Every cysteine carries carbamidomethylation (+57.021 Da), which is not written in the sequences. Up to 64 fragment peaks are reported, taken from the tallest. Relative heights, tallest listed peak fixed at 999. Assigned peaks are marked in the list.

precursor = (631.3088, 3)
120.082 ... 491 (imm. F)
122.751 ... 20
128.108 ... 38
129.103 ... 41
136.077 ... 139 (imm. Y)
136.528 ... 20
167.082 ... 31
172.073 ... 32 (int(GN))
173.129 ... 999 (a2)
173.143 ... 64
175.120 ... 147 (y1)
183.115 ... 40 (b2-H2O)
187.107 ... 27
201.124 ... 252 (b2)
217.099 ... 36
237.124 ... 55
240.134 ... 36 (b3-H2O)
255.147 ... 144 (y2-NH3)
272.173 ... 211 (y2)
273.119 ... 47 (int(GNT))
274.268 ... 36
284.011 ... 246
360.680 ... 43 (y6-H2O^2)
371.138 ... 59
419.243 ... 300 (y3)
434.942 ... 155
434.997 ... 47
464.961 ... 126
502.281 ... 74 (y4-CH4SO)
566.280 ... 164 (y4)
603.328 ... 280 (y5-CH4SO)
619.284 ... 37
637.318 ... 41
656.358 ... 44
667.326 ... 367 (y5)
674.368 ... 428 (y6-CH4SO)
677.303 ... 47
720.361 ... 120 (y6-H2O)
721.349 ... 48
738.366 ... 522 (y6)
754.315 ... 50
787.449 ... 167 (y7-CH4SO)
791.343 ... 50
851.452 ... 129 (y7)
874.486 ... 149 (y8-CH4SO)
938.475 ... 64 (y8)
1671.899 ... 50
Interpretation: TVGNTYGNFSLATM(ox)FPR
Certainty: 0.99
Next best: none in contention
Mods: oxidation on M14
Chemical formula: C84H126N22O26S
Bond coverage: 9 of 16
Protein's organism: Homo sapiens
Precursor neutral mass: 1890.905 Da

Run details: Sample organism: Homo sapiens. The technique used to fragment the peptides was HCD.